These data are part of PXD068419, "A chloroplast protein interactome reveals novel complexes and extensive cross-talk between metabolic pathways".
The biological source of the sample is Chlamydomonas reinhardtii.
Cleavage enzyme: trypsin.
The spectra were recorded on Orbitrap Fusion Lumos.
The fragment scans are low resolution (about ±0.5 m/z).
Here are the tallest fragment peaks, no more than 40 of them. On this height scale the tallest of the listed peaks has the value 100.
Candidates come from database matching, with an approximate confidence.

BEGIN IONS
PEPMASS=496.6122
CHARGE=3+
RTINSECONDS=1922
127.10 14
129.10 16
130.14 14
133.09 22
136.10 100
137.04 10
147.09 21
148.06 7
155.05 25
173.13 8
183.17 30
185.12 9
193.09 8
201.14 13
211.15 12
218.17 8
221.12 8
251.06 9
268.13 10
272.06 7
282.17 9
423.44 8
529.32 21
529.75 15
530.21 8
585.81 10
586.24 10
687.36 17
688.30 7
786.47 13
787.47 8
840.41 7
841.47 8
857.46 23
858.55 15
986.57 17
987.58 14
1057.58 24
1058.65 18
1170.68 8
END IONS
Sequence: YGPLAEAVARELAK (confidence 99%)
Mods: none
Calculated mass: 1486.8144 Da
Error: +0.3 ppm
Explained intensity: 61%
Bond coverage: 9 of 13
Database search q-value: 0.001
Order not fixed by the main ion series: Y1-G2, A9-L12
Identified fragments:
y1	147.09
y2	218.17
y6	687.36
y7	786.47
y8	857.46
y9	986.57
y10	1057.58
y10++	529.32
y11	1170.68
y11++	585.81
y12+++	423.44
b2	221.12
y1-H2O	129.10
y2-NH3	201.14
y8-NH3	840.41
a2	193.09
imm Y	136.10
y6 13C	688.30
y7 13C	787.47
y8 13C	858.55
y10 13C	1058.65